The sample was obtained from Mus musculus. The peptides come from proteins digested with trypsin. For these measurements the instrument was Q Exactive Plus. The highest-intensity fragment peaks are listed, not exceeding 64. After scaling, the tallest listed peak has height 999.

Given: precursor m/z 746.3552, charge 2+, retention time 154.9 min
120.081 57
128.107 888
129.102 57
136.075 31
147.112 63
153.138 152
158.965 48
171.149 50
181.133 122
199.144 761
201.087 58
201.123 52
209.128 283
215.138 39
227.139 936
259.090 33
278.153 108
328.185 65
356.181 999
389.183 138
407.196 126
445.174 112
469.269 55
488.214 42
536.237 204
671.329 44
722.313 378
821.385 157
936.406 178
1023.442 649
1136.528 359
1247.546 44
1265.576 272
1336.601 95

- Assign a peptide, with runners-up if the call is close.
  [Acetyl]-LAEISDVWEEMK (85%)

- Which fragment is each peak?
  356.18 is b3 | 227.14 is b2 | 128.11 is a1 | 199.14 is a2 | 1023.44 is y8 | 722.31 is y5 | 1136.53 is y9 | 209.13 is b2-H2O | 1265.58 is y10 | 536.24 is y4 | 936.41 is y7 | 821.39 is y6 | 389.18 is y3-H2O | 407.20 is y3 | 445.17 is int WEE | 278.15 is y2 | 1336.60 is y11 | 328.19 is a3 | 147.11 is y1 | 201.09 is int AE | 129.10 is y1-H2O | 469.27 is b4 | 201.12 is int IS | 1247.55 is y10-H2O | 671.33 is b6 | 488.21 is int SDVW | 259.09 is int EE

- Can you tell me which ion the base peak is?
  That peak, m/z 356.181, is b3: the first 3 residues (LAE), charge 1+.

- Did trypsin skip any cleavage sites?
  Missed cleavages: none.